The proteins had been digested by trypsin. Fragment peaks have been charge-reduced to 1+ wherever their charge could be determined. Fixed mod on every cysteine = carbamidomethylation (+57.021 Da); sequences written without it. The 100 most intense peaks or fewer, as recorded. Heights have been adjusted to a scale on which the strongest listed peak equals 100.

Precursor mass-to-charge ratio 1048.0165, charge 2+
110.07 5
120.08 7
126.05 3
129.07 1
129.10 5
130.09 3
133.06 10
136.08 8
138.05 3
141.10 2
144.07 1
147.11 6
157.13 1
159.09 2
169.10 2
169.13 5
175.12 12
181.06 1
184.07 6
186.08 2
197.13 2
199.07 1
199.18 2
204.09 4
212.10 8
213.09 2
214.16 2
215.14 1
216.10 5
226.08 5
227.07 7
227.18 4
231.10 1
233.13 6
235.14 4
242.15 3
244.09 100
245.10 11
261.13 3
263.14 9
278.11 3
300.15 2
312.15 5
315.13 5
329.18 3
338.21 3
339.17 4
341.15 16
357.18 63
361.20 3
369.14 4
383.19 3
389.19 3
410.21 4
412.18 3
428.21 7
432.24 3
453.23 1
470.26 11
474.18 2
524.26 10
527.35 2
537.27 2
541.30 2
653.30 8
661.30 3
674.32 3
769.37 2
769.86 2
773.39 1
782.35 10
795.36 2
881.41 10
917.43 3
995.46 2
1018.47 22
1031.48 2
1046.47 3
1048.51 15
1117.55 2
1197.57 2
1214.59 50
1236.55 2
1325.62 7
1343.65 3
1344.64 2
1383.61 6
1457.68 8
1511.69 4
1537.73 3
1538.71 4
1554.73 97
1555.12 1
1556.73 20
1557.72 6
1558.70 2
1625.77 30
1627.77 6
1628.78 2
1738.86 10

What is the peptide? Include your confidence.
1. DQILAPNEPVHVEEYWR (prob. 99%)

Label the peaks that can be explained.
m/z 175.12: y1
m/z 361.20: y2
m/z 524.26: y3
m/z 653.30: y4
m/z 782.35: y5
m/z 1018.47: y7
m/z 1117.55: y8
m/z 1343.65: y10
m/z 1457.68: y11
m/z 1554.73: y12
m/z 1625.77: y13
m/z 1738.86: y14
m/z 244.09: b2
m/z 357.18: b3
m/z 470.26: b4
m/z 541.30: b5
m/z 1325.62: y10-H2O
m/z 226.08: b2-H2O
m/z 227.07: b2-NH3
m/z 339.17: b3-H2O
m/z 453.23: b4-NH3
m/z 216.10: a2
m/z 329.18: a3
m/z 141.10: AP-CO internal
m/z 169.10: AP internal
m/z 169.13: PV-CO internal
m/z 197.13: PV internal
m/z 199.18: IL-CO internal
m/z 212.10: PN internal
m/z 214.16: QI-CO internal
m/z 227.18: IL internal
m/z 242.15: QI internal
m/z 341.15: PNE internal
m/z 412.18: APNE internal
m/z 537.27: PNEPV internal
m/z 674.32: PNEPVH internal
m/z 110.07: imm H
m/z 136.08: imm Y
m/z 159.09: imm W
m/z 245.10: b2 M+1
m/z 1344.64: y10 M+1

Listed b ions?
b2, b3, b4 and b5.

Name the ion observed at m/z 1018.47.
The annotation at m/z 1018.47 is y7, which stands for the last 7 residues (HVEEYWR), charge 1+.